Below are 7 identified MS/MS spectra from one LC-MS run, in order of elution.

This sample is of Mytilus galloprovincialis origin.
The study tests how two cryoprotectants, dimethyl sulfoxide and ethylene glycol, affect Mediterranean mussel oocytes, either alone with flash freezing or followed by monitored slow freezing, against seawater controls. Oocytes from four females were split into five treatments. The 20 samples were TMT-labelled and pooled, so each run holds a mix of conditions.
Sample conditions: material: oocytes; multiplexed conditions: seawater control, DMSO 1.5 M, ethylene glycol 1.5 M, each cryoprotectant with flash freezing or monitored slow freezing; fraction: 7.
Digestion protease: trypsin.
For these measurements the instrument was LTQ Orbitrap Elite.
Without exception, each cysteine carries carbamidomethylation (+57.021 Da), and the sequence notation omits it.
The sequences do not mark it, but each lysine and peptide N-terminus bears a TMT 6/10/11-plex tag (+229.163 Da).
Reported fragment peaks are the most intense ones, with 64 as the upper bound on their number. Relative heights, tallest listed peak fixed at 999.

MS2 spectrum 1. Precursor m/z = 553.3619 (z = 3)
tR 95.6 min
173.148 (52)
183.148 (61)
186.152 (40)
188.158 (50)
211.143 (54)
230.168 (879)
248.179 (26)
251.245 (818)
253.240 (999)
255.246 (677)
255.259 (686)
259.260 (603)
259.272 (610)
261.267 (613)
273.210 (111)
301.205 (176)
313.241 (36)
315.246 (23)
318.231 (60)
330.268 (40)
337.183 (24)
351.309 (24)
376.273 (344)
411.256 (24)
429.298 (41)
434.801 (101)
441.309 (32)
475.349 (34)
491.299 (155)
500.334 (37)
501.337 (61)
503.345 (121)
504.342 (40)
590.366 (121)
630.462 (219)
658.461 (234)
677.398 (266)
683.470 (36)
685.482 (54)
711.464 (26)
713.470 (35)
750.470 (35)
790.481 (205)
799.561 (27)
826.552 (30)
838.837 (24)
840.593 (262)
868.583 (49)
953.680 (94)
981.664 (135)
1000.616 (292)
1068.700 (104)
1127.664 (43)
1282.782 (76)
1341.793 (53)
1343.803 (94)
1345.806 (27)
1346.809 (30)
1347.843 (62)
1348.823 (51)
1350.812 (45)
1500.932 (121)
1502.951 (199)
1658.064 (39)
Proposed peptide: AKPILSVDK
Est. probability: 99%
Precursor error: -6.5 ppm
Assigned peaks: whole tag (230.168), a1 (273.210), b1 (301.205), y1 (376.273), int(PILS) (411.256), b4²⁺ (434.801), y2 (491.299), y3 (590.366), a2 (630.462), b2 (658.461), y4 (677.398), y5 (790.481), y7 (1000.616), b6 (1068.700), precursor (1658.064)

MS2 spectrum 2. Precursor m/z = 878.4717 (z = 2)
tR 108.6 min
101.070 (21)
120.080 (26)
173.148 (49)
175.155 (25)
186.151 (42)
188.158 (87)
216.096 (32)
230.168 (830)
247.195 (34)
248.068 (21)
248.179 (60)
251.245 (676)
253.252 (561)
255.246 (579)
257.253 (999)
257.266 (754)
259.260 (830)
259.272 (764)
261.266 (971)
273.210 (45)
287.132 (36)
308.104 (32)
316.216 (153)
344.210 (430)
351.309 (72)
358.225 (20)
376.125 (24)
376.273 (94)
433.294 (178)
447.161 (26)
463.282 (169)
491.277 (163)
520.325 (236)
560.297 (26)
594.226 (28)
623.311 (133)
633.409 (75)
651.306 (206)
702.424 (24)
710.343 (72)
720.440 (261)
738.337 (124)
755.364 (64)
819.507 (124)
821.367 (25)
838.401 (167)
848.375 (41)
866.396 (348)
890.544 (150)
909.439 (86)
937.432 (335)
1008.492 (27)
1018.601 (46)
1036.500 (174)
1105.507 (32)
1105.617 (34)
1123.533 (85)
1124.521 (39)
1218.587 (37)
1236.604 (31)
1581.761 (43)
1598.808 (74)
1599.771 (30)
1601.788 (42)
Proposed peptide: NFCSQAVSLSGK
Est. probability: 99%
Precursor error: -5.8 ppm
Assigned peaks: imm Q (101.070), imm F (120.080), whole tag (230.168), int(SQA) (287.132), a1 (316.216), b1 (344.210), int(CSQ) (376.125), y1 (376.273), y2 (433.294), int(CSQA) (447.161), a2 (463.282), b2 (491.277), y3 (520.325), a3 (623.311), y4 (633.409), b3 (651.306), y5-H2O (702.424), a4 (710.343), y5 (720.440), b4 (738.337), y6 (819.507), a5 (838.401), b5 (866.396), y7 (890.544), a6 (909.439), b6 (937.432), y8 (1018.601), b7 (1036.500), b8 (1123.533), b9 (1236.604)

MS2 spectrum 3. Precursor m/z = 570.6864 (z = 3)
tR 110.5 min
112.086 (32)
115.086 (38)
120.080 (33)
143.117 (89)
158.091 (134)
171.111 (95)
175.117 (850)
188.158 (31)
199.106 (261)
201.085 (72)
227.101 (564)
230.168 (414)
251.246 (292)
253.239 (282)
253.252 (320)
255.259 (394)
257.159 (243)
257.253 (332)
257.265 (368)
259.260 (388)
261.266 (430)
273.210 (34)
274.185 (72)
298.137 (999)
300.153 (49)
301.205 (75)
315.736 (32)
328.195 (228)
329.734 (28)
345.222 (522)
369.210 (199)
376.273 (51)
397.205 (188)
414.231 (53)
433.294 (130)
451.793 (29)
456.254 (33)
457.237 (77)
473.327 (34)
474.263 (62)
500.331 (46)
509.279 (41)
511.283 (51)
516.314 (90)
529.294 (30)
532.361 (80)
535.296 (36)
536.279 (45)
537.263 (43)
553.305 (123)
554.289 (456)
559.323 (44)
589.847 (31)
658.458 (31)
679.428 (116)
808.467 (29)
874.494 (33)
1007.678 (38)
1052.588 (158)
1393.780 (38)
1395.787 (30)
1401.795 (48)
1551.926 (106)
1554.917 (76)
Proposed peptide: AKPFEFVGK
Est. probability: 90%
Precursor error: -6.5 ppm
Assigned peaks: imm F (120.080), whole tag (230.168), a1 (273.210), b1 (301.205), b2²⁺ (329.734), y1 (376.273), y2 (433.294), b4²⁺ (451.793), b5²⁺ (516.314), y3 (532.361), b6²⁺ (589.847), b2 (658.458), y4 (679.428), y5 (808.467), y7 (1052.588)

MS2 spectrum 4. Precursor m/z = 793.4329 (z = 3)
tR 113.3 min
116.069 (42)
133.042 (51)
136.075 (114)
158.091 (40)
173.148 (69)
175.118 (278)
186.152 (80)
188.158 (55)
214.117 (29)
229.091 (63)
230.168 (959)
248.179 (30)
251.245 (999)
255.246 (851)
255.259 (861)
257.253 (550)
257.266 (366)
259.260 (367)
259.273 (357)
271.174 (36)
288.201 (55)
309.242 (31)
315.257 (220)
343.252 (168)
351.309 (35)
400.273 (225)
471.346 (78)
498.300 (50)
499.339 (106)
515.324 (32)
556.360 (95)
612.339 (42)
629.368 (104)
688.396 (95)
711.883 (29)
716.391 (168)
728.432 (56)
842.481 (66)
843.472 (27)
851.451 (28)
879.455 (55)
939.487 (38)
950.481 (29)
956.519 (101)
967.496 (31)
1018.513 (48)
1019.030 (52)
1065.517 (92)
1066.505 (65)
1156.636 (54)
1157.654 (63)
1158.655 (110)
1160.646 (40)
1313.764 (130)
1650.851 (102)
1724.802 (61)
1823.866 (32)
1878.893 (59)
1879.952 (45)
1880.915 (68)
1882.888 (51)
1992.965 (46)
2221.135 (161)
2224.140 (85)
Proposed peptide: IGVGCYADKNNVNNIIR
Est. probability: 99%
Precursor error: -7.3 ppm
Assigned peaks: imm C(cam) (133.042), imm Y (136.075), y1-NH3 (158.091), y1 (175.118), int(GVG) (214.117), whole tag (230.168), y2-NH3 (271.174), y2 (288.201), a1 (315.257), b1 (343.252), b2 (400.273), a3 (471.346), y4-NH3 (498.300), b3 (499.339), y4 (515.324), b4 (556.360), y5-NH3 (612.339), y5 (629.368), a5 (688.396), b9²⁺ (711.883), b5 (716.391), y6 (728.432), y7 (842.481), b6 (879.455), y8-NH3 (939.487), b7 (950.481), y8 (956.519), y16²⁺ (1018.513), b8 (1065.517), y9 (1313.764), b11 (1650.851), y14 (1879.952)

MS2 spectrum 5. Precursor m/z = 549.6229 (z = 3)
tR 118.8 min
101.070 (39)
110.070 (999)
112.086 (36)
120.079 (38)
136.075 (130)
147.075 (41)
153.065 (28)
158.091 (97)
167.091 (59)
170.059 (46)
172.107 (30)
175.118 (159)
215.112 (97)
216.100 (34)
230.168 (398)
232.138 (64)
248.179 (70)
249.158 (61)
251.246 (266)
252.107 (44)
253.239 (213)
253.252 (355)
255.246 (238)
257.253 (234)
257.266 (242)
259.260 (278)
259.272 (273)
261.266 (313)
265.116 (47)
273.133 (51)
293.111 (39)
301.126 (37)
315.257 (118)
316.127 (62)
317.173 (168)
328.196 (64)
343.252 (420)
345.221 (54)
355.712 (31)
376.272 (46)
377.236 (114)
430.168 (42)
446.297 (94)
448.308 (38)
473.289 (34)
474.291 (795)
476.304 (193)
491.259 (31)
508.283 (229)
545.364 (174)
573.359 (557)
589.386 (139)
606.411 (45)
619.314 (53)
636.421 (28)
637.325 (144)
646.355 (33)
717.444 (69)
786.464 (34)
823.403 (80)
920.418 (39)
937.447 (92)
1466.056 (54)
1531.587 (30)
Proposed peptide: LMVHNWEYLGR
Est. probability: 99%
Precursor error: -8.1 ppm
Assigned peaks: imm H (110.070), imm R-NH3 (112.086), imm Y (136.075), y1-NH3 (158.091), y1 (175.118), y2-NH3 (215.112), whole tag (230.168), y2 (232.138), int(HN) (252.107), int(EY-CO) (265.116), int(NW-CO) (273.133), int(EY) (293.111), int(NW) (301.126), a1 (315.257), int(WE) (316.127), y3-NH3 (328.196), b1 (343.252), y3 (345.221), b4²⁺ (355.712), int(NWE) (430.168), a2 (446.297), b2 (474.291), y4-NH3 (491.259), y4 (508.283), a3 (545.364), b3 (573.359), y5-H2O (619.314), y5 (637.325), y6 (823.403), y7-NH3 (920.418), y7 (937.447)

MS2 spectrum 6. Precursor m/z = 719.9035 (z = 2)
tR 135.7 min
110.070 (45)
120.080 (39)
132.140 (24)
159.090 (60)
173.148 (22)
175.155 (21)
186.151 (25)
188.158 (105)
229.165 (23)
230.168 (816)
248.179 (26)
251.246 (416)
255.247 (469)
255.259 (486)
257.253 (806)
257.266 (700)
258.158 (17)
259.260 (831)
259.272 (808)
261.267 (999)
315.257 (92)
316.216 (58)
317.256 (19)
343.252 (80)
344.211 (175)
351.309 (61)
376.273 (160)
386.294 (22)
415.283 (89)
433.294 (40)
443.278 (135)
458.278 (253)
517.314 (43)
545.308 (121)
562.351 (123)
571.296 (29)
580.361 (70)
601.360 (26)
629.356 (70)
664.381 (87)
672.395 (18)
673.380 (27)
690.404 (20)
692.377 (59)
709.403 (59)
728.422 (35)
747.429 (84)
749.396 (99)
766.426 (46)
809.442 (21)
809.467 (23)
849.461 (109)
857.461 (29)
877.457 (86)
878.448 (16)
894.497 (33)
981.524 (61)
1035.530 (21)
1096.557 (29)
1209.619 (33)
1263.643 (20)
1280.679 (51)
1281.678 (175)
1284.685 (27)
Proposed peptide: LDSFGQWK
Est. probability: 99%
Precursor error: -6.8 ppm
Assigned peaks: imm F (120.080), imm W (159.090), whole tag (230.168), a1 (315.257), b1 (343.252), y1 (376.273), b2 (458.278), a3 (517.314), b3 (545.308), y2 (562.351), a4 (664.381), y3-H2O (672.395), y3-NH3 (673.380), y3 (690.404), b4 (692.377), y4 (747.429), b5 (749.396), a6 (849.461), b6 (877.457), y5 (894.497), y6 (981.524), y7 (1096.557)
Likely also present: NVWVEFGK [z=2] - y2 (433.294), b2 (443.278), y3 (580.361), b3 (629.356), y4 (709.403), b4 (728.422), b5 (857.461)

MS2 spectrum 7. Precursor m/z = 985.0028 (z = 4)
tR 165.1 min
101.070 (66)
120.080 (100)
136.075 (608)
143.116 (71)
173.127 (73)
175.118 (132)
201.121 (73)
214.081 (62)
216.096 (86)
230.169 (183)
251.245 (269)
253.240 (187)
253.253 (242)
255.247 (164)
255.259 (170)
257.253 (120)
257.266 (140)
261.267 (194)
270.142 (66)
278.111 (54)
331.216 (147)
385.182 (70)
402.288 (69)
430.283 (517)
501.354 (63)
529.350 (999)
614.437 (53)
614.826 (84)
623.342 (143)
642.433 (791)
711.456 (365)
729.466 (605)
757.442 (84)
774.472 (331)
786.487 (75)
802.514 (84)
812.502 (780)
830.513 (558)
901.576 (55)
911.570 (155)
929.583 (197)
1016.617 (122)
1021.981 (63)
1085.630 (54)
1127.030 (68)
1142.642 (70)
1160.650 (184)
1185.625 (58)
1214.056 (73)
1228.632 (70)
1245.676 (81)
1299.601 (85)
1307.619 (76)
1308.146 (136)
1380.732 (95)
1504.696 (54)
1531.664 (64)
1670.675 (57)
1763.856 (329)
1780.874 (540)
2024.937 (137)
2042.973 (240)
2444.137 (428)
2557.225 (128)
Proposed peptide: TVVLSTVSSGYGLSSQVFDFSWDAERDQNKR
Est. probability: 99%
Precursor error: -6.1 ppm
Assigned peaks: imm Q (101.070), imm F (120.080), imm Y (136.075), int(LS-CO) (173.127), y1 (175.118), int(LS) (201.121), int(SQ) (216.096), whole tag (230.169), int(GYG) (278.111), b1 (331.216), a2 (402.288), b2 (430.283), a3 (501.354), b3 (529.350), a4 (614.437), y8-NH3²⁺ (614.826), y8²⁺ (623.342), b4 (642.433), b5-H2O (711.456), b5 (729.466), y4-NH3 (757.442), y4 (774.472), a6 (802.514), b6-H2O (812.502), b6 (830.513), b7-H2O (911.570), b7 (929.583), b8 (1016.617), y14²⁺ (1021.981), b9-H2O (1085.630), y16-NH3²⁺ (1127.030), b10-H2O (1142.642), b10 (1160.650), y8 (1245.676), b12 (1380.732), y24²⁺ (1504.696), y12-NH3 (1763.856), y12 (1780.874), y14 (2042.973), y18 (2444.137), y19 (2557.225)